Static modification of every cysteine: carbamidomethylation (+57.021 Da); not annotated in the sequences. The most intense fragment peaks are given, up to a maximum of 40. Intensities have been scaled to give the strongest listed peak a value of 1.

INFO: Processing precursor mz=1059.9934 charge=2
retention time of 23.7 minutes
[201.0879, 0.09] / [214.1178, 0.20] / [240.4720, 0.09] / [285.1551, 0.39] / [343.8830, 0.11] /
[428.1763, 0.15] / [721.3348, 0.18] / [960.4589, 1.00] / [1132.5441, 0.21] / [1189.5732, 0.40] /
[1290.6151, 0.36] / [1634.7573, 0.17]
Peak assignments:
ion	m/z
y7	721.33
y10	960.46
y12	1132.54
y13	1189.57
y14	1290.62
y18	1634.76
b3	214.12
b4	285.16
int(AE)	201.09
Peptide candidates:
* AAAAAEGDTATGATPAASTDAEAK: probable, 90%
Modified residues: none; Formula: C85H139N25O38; Calculated monoisotopic mass: 2117.9713 Da; Precursor error: +0.5 ppm; Explained intensity: 90%; Backbone bonds with an ion: 8 of 23; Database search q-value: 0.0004; Measured neutral mass: 2117.972 Da; Residues whose order the peaks leave open: A5-E6, G7-A10, A13-T14, P15-A17, S18-K24

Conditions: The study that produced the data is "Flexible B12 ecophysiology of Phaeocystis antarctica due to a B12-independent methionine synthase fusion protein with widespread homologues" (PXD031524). The sample analysed here came from Phaeocystis antarctica. Tryptic digests of culture proteins; trap and C18 reverse-phase nano-LC (140 min gradient) on a Q Exactive Orbitrap, data-dependent top-10 MS2, label-free. Protein cleavage by trypsin. Run on Q Exactive.